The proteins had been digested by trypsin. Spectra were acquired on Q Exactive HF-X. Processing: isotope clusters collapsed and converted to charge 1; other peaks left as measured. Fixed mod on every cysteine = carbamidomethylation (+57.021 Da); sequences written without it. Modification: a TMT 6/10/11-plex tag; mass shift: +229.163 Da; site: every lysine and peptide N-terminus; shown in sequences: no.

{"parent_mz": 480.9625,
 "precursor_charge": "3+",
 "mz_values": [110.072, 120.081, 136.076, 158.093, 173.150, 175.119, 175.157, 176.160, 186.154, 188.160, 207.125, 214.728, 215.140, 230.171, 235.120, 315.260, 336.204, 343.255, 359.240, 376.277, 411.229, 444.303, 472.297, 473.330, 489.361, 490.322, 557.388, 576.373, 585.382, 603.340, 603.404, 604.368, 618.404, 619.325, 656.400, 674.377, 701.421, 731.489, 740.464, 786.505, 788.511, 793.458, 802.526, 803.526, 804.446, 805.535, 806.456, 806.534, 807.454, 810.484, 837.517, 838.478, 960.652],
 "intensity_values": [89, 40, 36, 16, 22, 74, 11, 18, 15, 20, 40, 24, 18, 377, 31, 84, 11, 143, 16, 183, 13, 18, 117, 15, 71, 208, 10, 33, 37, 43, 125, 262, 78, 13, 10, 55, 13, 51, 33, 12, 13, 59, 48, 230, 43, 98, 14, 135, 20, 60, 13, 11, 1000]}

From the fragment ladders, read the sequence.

The precursor has m/z 480.9625 and charge 3+, which gives a neutral mass of 1439.866 Da.

Series: y; read from: C-terminus; start: water plus a proton (19.018):
y1 376.277: +357.259 = K(+229.16)
y3 603.404: +227.127 = a gap, perhaps A + R, or L/I + N, or Q + V
y4 740.464: +137.060 = H
y5 837.517: +97.053 = P
Taking the last y ion from MH+ leaves 603.36 = residues not identified by this step

b ladder, starting at 1.007 for a proton, read from the N-terminus:
b1 343.255: +342.248 = L/I with the terminal +229.16
b2 490.322: +147.067 = F
b3 604.368: +114.046 = N
b4 701.421: +97.053 = P
b5 838.478: +137.057 = H
Whole peptide (MH+, less water) minus the last b ion: 584.38 = residues not identified by this step

These singly charged ions give only part of the sequence: LFNPH{227.127}K. L stands for leucine or isoleucine, which have the same mass.

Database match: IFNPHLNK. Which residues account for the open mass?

Gap 227.127 -> LN (227.127)
The whole peptide comes to 1439.865 Da, against 1439.866 measured.

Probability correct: 98%
Identified fragments: 110.072 [H immonium], 120.081 [F immonium], 230.171 [cleaved tag], 315.260 [a1], 343.255 [b1], 376.277 [y1], 411.229 [b5-NH3 2+], 490.322 [b2], 576.373 [a3], 603.404 [y3], 604.368 [b3], 701.421 [b4], 740.464 [y4], 810.484 [a5], 837.517 [y5], 838.478 [b5]